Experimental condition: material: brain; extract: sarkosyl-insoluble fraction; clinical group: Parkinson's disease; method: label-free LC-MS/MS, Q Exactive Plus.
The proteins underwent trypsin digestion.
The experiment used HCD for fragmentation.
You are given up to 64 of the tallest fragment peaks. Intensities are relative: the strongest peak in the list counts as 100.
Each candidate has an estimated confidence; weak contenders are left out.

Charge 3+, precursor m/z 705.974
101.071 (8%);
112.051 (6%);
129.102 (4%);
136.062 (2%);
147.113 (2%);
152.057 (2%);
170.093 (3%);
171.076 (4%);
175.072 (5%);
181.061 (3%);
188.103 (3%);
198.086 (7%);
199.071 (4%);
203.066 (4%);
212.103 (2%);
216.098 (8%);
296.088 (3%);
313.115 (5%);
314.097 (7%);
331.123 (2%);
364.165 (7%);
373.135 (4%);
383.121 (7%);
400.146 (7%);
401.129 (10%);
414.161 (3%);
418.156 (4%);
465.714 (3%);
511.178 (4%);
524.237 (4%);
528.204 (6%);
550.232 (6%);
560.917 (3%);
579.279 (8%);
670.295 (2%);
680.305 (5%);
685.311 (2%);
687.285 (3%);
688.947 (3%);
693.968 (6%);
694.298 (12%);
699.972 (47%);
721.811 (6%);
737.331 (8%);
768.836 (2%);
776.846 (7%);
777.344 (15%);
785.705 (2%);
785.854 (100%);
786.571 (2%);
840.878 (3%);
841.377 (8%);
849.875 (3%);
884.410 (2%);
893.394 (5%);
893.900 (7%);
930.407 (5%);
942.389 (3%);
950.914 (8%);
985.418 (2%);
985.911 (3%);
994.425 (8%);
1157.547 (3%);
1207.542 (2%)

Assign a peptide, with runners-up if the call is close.
QSDSQPNSDNLSRHGEC(+57.02)GK
Confidence in the match: almost certain

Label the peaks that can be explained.
mz,ion
785.854,y14^2
699.972,prec-H2O^3
777.344,y14-NH3^2
401.129,b4-NH3
994.425,y18^2
101.071,a1
950.914,y17^2
579.279,y10^2
841.377,y15-NH3^2
216.098,b2
737.331,y13^2
400.146,b4-H2O
776.846,y14-H2O^2
893.900,y16^2 isotope
364.165,y3
314.097,b3-NH3
198.086,b2-H2O
528.204,b5-H2O
550.232,y5
313.115,b3-H2O
893.394,y16^2
175.072,SD-CO internal
680.305,y12^2
930.407,y8
129.102,y1-H2O
199.071,b2-NH3
418.156,b4
203.066,SD internal
942.389,y17-NH3^2
414.161,PNSD internal
985.911,y18-NH3^2
1157.547,y10
849.875,y15^2
840.878,y15-H2O^2
465.714,y8^2
188.103,a2
687.285,y6
884.410,y16-H2O^2
331.123,b3
147.113,y1
212.103,PN internal
985.418,b18^2

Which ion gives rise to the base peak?
m/z 785.854 represents y14^2, namely the last 14 residues (PNSDNLSRHGECGK), charge 2+.

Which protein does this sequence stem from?
Pleckstrin homology domain-containing family A member 1 (PLEKHA1, Q9HB21), residues 118 to 136.